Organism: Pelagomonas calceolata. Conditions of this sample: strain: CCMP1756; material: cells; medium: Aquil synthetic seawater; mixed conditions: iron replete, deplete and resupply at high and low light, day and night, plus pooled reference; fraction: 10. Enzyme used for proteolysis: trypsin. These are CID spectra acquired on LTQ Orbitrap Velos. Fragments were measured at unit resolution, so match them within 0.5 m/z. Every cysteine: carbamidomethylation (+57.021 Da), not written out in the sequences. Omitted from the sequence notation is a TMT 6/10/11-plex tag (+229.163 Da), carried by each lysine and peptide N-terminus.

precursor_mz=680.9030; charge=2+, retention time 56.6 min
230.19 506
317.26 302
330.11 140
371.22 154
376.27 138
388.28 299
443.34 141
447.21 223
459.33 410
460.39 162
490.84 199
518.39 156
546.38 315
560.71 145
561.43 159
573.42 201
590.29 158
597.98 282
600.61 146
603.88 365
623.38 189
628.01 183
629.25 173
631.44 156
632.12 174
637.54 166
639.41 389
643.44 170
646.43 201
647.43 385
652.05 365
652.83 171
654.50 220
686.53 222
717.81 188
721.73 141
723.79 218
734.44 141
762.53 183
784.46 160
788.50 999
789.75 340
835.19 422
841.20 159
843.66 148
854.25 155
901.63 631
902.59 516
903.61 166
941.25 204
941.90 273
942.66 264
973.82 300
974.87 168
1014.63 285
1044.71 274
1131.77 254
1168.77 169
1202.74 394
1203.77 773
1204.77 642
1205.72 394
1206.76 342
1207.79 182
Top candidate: SAASELILTAR
Est. probability: 99%
Mods: only the fixed ones | Formula: C56[13C]4H106N15[15N]O19 | Theoretical neutral mass: 1359.7925 Da | Mass error: -0.8 ppm | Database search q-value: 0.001 | Taxon: Pelagomonas calceolata | Neutral mass: 1359.791 Da | Order not fixed by the main ion series: T9-R11
Peak identities:
230.19 506 n/a
317.26 302 b1+
330.11 140 n/a
371.22 154 n/a
376.27 138 n/a
388.28 299 b2+
443.34 141 y4-NH3+
447.21 223 n/a
459.33 410 b3+
460.39 162 y4+
490.84 199 n/a
518.39 156 a4+
546.38 315 b4+
560.71 145 n/a
561.43 159 n/a
573.42 201 y5+
590.29 158 n/a
597.98 282 n/a
600.61 146 n/a
603.88 365 n/a
623.38 189 n/a
628.01 183 n/a
629.25 173 n/a
631.44 156 n/a
632.12 174 n/a
637.54 166 n/a
639.41 389 n/a
643.44 170 n/a
646.43 201 n/a
647.43 385 n/a
652.05 365 n/a
652.83 171 n/a
654.50 220 n/a
686.53 222 y6+
717.81 188 n/a
721.73 141 n/a
723.79 218 n/a
734.44 141 n/a
762.53 183 n/a
784.46 160 n/a
788.50 999 b6+
789.75 340 n/a
835.19 422 n/a
841.20 159 n/a
843.66 148 n/a
854.25 155 n/a
901.63 631 b7+
902.59 516 y8+
903.61 166 y8+ 13C
941.25 204 n/a
941.90 273 n/a
942.66 264 n/a
973.82 300 n/a
974.87 168 n/a
1014.63 285 b8+
1044.71 274 y10+
1131.77 254 n/a
1168.77 169 b10-H2O+
1202.74 394 n/a
1203.77 773 n/a
1204.77 642 n/a
1205.72 394 n/a
1206.76 342 n/a
1207.79 182 n/a